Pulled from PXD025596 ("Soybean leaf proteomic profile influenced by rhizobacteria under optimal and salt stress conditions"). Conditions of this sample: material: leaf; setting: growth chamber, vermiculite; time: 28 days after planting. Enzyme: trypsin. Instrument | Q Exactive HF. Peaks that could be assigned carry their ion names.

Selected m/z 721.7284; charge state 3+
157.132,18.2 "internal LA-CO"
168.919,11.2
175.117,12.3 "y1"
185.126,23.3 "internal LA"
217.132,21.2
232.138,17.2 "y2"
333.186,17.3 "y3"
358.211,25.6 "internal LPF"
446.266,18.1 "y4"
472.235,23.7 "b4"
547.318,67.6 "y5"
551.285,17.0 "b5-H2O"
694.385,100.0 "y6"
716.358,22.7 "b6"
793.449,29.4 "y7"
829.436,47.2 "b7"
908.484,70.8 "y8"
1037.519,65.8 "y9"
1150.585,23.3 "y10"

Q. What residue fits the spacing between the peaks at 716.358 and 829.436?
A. Measured gap 113.078 versus residue mass 113.084: a match to leucine or isoleucine (L/I).

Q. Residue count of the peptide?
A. The peptide is 19 residues long.

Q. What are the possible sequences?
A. QTELPFLLAIEDVFTITGR (0.99)

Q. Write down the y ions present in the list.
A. y1, y2, y3, y4, y5, y6, y7, y8, y9 and y10.

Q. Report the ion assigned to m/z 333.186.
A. The peak at m/z 333.186 is y3: the last 3 residues (TGR), charge 1+.

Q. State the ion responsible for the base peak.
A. The signal at m/z 694.385 is annotated y6: the last 6 residues (FTITGR), charge 1+.